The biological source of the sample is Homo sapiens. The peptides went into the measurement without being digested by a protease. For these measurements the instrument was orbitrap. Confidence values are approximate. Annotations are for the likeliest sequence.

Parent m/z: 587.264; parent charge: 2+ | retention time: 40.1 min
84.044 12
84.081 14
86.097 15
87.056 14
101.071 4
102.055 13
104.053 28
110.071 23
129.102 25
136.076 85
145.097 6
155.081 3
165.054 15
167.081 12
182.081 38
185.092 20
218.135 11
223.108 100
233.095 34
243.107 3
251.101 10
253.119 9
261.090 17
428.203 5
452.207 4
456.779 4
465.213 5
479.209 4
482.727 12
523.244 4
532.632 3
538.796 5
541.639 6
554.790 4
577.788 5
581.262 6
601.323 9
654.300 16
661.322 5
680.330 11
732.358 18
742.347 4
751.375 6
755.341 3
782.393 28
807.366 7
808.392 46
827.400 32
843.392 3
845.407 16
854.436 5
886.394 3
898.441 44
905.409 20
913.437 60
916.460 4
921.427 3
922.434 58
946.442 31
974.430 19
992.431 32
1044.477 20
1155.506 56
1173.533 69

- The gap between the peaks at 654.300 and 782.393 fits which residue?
  The two peaks differ by 128.093; this matches lysine (K), residue mass 128.095.

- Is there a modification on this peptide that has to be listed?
  The answer is no.

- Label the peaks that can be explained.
  y(1)+ = 182.081, y(2)+ = 253.119, y(5)+ = 654.300, y(6)+ = 782.393, y(7)+ = 913.437, y(8)+ = 1044.477, b(2)+ = 261.090, b(8)+ = 992.431, b(7)-H2O++ = 452.207, b(8)-H2O+ = 974.430, a(1)+ = 102.055, a(2)+ = 233.095, imm E-H2O = 84.044, imm K-NH3 = 84.081, imm N = 87.056, imm M = 104.053, imm Y = 136.076

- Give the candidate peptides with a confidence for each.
  EMMKRNMAY
Estimated confidence: 99%
Competing matches: none

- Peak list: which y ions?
  y1, y2, y5, y6, y7 and y8.

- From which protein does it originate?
  Cartilage-associated protein (CRTAP, O75718), residues 179 to 187.

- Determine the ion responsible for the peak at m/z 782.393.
  The peak at m/z 782.393 is assigned to y(6)+, which represents the last 6 residues (KRNMAY), charge 1+.